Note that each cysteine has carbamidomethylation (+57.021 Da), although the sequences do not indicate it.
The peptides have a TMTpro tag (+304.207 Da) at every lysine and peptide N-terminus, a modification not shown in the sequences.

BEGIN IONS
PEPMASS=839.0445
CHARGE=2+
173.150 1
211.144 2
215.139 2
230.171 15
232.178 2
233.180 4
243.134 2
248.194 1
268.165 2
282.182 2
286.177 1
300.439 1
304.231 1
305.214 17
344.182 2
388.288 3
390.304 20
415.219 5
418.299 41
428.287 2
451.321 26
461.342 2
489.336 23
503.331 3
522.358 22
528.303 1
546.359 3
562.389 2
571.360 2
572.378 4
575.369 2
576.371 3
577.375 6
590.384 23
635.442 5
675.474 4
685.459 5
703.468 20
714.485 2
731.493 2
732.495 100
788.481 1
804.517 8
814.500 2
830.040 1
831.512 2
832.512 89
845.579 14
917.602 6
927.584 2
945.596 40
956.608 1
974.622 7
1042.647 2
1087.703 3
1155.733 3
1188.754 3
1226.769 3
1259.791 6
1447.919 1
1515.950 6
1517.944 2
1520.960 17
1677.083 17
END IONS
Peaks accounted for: {"y(1)+ +K": 451.321, "y(2)+ +A": 522.358, "y(3)+ +L": 635.442, "y(4)+ +P": 732.495, "y(5)+ +I": 845.579, "y(6)+ +E": 974.622, "y(7)+ +L": 1087.703, "y(8)+ +T": 1188.754, "y(9)+ +A": 1259.791, "b(1)+ +I": 418.299, "b(2)+ +A": 489.336, "b(3)+ +T": 590.384, "b(4)+ +L": 703.468, "b(5)+ +E": 832.512, "b(6)+ +I": 945.596, "b(7)+ +P": 1042.647, "b(8)+ +L": 1155.733, "b(9)+ +A": 1226.769, "y(4)-H2O+": 714.485, "y(6)-H2O+": 956.608, "b(3)-H2O+": 572.378, "b(4)-H2O+": 685.459, "b(5)-H2O+": 814.500, "b(6)-H2O+": 927.584, "a(1)+": 390.304, "a(2)+": 461.342, "a(3)+": 562.389, "a(4)+": 675.474, "a(5)+": 804.517, "a(6)+": 917.602, "parent-H2O++": 830.040, "parent+": 1677.083, "IP internal": 211.144, "TL internal": 215.139, "LE internal": 243.134, "ATL-H2O internal": 268.165, "PLA internal": 282.182, "ATL internal": 286.177, "TLE internal": 344.182, "ATLE internal": 415.219, "whole tag": 305.214}
Putative IDs:
#1 IATLEIPLAK	99%
Modified residues: only the fixed ones
Formula: C66[13C]14H139N13[15N]4O20
Monoisotopic mass: 1676.0733 Da
Cleavages seen: 9 of 9
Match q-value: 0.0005
Source protein: Titin (TTN, Q8WZ42)
Protein positions: 4625-4634
Taxon: Homo sapiens
Order not shown by the fragments: none

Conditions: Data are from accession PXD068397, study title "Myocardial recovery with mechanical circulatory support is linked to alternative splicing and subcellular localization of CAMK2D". The sample material stems from Homo sapiens. Digestion was done with trypsin. Mass spectrometer used: Q Exactive HF-X. Fragment m/z values are singly charged equivalents where a charge could be assigned, and as recorded otherwise.